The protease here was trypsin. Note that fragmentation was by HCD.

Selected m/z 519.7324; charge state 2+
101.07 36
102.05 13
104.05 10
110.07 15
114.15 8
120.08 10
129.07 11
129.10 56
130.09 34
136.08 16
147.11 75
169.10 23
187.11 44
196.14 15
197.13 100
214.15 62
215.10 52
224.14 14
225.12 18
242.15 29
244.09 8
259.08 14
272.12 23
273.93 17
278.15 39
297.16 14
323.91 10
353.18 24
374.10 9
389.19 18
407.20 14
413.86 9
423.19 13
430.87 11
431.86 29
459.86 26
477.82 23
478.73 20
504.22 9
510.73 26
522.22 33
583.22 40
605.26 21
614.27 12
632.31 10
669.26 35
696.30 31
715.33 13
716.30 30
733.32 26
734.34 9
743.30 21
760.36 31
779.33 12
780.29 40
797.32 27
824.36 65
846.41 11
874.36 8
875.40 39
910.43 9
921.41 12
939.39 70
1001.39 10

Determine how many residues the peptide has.
8 amino acid residues.

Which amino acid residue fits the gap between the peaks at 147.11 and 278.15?
They sit 131.04 apart, and that matches methionine (M) (residue mass 131.04).

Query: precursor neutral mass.
M = (m/z − 1.00728) × 2 = 1037.450 Da.

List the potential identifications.
QLQM[+15.9949]DEMK
Probability correct: 0.99
Could also be: none found

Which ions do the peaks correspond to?
y1 147.11 | y2 278.15 | y3 407.20 | y4 522.22 | y5 669.26 | y6 797.32 | b2 242.15 | y1-H2O 129.10 | y1-NH3 130.09 | y3-H2O 389.19 | y5-CH4SO 605.26 | y6-CH4SO 733.32 | y6-NH3 780.29 | b2-H2O 224.14 | b2-NH3 225.12 | b3-NH3 353.18 | b6-H2O 743.30 | a1 101.07 | a2 214.15 | parent-H2O++ 510.73 | imm E 102.05 | imm M 104.05

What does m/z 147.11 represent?
The peak at m/z 147.11 comes from y1, that is, the last residue (K), charge 1+.

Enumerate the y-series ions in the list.
y1, y2, y3, y4, y5 and y6.

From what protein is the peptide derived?
Optineurin (OPTN, Q96CV9), residues 441 to 448.

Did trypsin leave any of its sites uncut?
Zero missed sites.